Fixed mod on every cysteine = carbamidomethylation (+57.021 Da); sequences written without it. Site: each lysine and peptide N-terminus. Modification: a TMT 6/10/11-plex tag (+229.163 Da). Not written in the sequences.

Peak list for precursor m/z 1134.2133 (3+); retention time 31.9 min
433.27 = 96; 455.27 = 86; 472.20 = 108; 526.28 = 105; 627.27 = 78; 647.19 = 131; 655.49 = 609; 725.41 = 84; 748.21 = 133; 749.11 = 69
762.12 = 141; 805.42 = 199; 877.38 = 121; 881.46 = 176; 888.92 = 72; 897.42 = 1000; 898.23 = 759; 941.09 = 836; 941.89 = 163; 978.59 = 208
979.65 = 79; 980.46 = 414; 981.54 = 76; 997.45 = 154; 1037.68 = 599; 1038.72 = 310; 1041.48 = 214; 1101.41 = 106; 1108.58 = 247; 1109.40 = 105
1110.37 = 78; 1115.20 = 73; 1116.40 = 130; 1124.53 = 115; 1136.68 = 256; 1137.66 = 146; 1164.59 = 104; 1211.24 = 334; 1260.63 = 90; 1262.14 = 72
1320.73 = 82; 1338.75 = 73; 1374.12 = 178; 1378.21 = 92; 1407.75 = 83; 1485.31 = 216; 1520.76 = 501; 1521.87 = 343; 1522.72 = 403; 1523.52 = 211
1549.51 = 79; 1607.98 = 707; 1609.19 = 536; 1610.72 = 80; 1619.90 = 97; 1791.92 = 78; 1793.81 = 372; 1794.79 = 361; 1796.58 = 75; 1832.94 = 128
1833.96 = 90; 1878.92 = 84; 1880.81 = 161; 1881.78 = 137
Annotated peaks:
* 433.27 = y3
* 455.27 = b3
* 526.28 = b4
* 647.19 = y5
* 655.49 = b5
* 748.21 = y6
* 749.11 = y6 isotope
* 762.12 = y13(2+)
* 805.42 = y14(2+)
* 877.38 = y7
* 881.46 = b7
* 897.42 = y16(2+)
* 941.09 = y17(2+)
* 978.59 = y8
* 980.46 = b8
* 981.54 = b8 isotope
* 997.45 = y18(2+)
* 1037.68 = b9
* 1038.72 = b9 isotope
* 1108.58 = a10
* 1136.68 = b10
* 1137.66 = b10 isotope
* 1164.59 = y9
* 1211.24 = y23(2+)
* 1260.63 = y24(2+)
* 1320.73 = b12
* 1338.75 = y11
* 1374.12 = y26(2+)
* 1407.75 = b13
* 1520.76 = b14
* 1521.87 = b14 isotope
* 1522.72 = y13
* 1549.51 = b29(2+)
* 1607.98 = b15
* 1791.92 = b17
* 1793.81 = y16
* 1794.79 = y16 isotope
* 1878.92 = b18
* 1880.81 = y17
* 1881.78 = y17 isotope
Best hit: PGAAEPEVGVPSSLSPSSPSSSWTETDVEER (prob. 99%)
Modified residues: only the fixed ones; Chemical formula: C142[13C]4H227N36[15N]O56; Monoisotopic mass: 3399.6157 Da; Precursor error: +0.7 ppm; Share of listed intensity explained: 73%; Backbone bonds with an ion: 21 of 30; Source protein: 2',5'-phosphodiesterase 12 (PDE12, Q6L8Q7); Location: 203-233; Organism: Homo sapiens; Order not shown by the fragments: P1-A3, P6-E7, P11-S12, P16-S17, P19-S20, D27-V28, E30-R31

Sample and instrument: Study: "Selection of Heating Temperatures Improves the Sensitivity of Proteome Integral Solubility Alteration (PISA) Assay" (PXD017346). The sample material stems from Homo sapiens. Sample details: material: cell line lysate. Proteolysis was carried out with trypsin. The spectra come from Orbitrap Fusion, and fragmentation was by CID. Fragment masses are of low resolution, good to about 0.5 m/z.